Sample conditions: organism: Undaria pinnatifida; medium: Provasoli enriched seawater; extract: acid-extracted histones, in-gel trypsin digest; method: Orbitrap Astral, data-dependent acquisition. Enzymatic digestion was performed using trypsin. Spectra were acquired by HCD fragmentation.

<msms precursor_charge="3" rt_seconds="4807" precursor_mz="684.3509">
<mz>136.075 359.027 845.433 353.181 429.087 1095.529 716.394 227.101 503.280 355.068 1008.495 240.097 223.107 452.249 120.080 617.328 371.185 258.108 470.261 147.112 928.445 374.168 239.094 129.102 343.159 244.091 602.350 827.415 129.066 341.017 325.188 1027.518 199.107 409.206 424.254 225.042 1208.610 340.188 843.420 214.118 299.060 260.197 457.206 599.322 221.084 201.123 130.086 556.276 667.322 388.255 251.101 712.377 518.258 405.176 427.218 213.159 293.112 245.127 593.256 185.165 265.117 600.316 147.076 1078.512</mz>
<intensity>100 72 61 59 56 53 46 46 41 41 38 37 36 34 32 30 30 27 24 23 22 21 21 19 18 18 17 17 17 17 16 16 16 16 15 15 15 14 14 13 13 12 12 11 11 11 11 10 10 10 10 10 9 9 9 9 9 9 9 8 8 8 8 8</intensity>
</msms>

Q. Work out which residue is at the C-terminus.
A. Lysine [K].

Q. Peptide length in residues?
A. 17 residues in total.

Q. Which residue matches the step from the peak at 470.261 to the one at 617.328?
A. It works out to 147.067, which fits phenylalanine (F) (residue mass 147.068).

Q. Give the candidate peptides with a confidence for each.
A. EQLVFPEISYENVDQIK, 99%

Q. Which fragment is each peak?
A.
- 147.112: y1
- 260.197: y2
- 388.255: y3
- 503.280: y4
- 602.350: y5
- 716.394: y6
- 845.433: y7
- 1008.495: y8
- 1095.529: y9
- 1208.610: y10
- 258.108: b2
- 470.261: b4
- 617.328: b5
- 843.420: b7
- 129.102: y1-H2O
- 130.086: y1-NH3
- 827.415: y7-H2O
- 1078.512: y9-NH3
- 240.097: b2-H2O
- 353.181: b3-H2O
- 452.249: b4-H2O
- 599.322: b5-H2O
- 185.165: internal LV-CO
- 199.107: internal PE-CO
- 201.123: internal IS
- 213.159: internal LV
- 214.118: internal NV
- 223.107: internal SY-CO
- 227.101: internal PE
- 244.091: internal EN
- 245.127: internal FP
- 251.101: internal SY
- 265.117: internal YE-CO
- 293.112: internal YE
- 340.188: internal PEI
- 343.159: internal ENV
- 374.168: internal FPE
- 427.218: internal PEIS
- 457.206: internal NVDQ
- 120.080: imm F
- 136.075: imm Y

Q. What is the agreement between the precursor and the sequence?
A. The calculated m/z equals 684.3492; accordingly, the error equals +2.4 ppm.

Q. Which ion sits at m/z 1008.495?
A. The ion observed at m/z 1008.495 is y8. It represents the last 8 residues (YENVDQIK), charge 1+.

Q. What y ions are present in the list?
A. y1, y2, y3, y4, y5, y6, y7, y8, y9 and y10.